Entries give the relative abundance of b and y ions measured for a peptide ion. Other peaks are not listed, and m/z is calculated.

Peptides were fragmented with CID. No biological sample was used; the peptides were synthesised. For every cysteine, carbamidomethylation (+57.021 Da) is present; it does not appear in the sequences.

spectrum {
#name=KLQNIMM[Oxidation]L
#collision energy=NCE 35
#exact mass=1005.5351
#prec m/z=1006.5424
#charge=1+
370.245 8% [b3]
410.178 12% [y3]
484.288 10% [b4]
523.262 3% [y4]
597.372 100% [b5]
637.305 6% [y5]
728.412 79% [b6]
765.363 16% [y6]
875.448 78% [b7]
878.447 19% [y7]
}

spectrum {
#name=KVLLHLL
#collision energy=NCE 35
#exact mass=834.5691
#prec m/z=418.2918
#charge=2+
132.102 3% [y1]
228.171 6% [b2]
245.186 29% [y2]
296.202 45% [b5++]
304.710 2% [y5++]
341.255 6% [b3]
352.745 74% [b6++]
382.245 24% [y3]
454.339 14% [b4]
495.329 17% [y4]
591.398 100% [b5]
608.413 67% [y5]
704.482 12% [b6]
707.481 73% [y6]
}

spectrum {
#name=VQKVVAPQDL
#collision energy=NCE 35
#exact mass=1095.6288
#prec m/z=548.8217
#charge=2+
228.134 13% [b2]
247.129 5% [y2]
356.229 7% [b3]
375.187 10% [y3]
425.761 7% [b8++]
435.258 1% [y8++]
455.298 17% [b4]
472.240 100% [y4]
483.274 46% [b9++]
499.287 9% [y9++]
543.277 15% [y5]
554.366 28% [b5]
625.403 81% [b6]
642.346 8% [y6]
722.456 3% [b7]
741.414 19% [y7]
850.515 13% [b8]
869.509 35% [y8]
}